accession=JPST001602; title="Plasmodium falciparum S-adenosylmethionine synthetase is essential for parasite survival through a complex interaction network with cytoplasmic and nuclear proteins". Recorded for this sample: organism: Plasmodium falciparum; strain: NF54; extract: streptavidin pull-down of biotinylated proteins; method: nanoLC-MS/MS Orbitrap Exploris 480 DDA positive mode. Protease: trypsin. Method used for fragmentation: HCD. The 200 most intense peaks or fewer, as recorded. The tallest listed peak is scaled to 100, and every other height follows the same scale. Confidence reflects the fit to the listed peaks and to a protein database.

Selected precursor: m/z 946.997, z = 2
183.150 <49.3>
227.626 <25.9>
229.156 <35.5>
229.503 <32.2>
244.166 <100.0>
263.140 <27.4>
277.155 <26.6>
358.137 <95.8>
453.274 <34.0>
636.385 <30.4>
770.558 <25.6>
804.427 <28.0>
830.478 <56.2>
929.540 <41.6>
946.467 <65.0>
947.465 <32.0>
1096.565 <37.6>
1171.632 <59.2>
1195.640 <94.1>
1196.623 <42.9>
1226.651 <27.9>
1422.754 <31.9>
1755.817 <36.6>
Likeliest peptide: NDQLNIVTDMIVNLYK, probability 0.90
Molecular formula: C83H137N21O27S | Theoretical neutral mass: 1891.9713 Da | Intensity explained: 25% | Cleavages seen: 4 of 15 | Precursor neutral mass: 1891.979 Da | Order not fixed by the main ion series: N1-Q3, N5-I6, T8-K16
Fragment assignments: b(3) at 358.137; y(10) at 1195.640; y(9) at 1096.565; y(12) at 1422.754